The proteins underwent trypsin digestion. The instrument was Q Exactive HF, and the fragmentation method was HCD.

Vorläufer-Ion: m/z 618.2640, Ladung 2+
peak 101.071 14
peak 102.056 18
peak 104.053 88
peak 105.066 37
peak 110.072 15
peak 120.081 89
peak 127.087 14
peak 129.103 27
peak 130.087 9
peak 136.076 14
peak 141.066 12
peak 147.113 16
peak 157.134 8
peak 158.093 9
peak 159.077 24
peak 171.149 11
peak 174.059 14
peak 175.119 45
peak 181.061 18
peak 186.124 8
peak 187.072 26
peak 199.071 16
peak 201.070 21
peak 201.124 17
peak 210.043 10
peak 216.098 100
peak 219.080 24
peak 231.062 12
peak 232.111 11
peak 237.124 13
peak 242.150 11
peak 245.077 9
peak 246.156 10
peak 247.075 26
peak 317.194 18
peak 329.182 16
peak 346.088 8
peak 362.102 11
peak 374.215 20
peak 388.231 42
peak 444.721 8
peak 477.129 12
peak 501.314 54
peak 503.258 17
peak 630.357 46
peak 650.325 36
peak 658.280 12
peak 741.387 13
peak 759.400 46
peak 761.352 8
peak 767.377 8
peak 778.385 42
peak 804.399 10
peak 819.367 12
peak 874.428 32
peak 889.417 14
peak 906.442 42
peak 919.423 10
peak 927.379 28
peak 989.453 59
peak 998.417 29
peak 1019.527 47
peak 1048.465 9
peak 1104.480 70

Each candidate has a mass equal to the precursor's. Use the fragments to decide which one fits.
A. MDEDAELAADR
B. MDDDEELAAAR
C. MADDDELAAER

B - MDDDEELAAAR. Matched b and y ions by option: 4 for A, 13 for B and 2 for C.

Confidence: near certain, 99%
Assigned peaks:
102.056: imm E
104.053: imm M
158.093: y(1)-17
175.119: y(1)
219.080: a(2)
246.156: y(2)
247.075: b(2)
317.194: y(3)
346.088: internal DDD
362.102: b(3)
388.231: y(4)
477.129: b(4)
501.314: y(5)
630.357: y(6)
741.387: y(7)-18
759.400: y(7)
874.428: y(8)
989.453: y(9)
1104.480: y(10)